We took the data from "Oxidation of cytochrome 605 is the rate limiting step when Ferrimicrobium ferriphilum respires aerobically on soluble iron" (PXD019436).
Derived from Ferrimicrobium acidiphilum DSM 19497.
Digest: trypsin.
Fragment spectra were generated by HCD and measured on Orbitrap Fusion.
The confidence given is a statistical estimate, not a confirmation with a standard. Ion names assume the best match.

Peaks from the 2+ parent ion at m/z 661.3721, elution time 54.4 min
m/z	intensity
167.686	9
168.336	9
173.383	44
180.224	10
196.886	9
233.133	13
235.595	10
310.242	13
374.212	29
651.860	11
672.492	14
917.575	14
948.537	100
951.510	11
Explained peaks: 948.54 y8, 374.21 b3 +M[Oxidation]LL, 233.13 a2
Possible identities:
1. M[Oxidation]LLPALMTLFR (60%)
Neutral mass: 1320.730 Da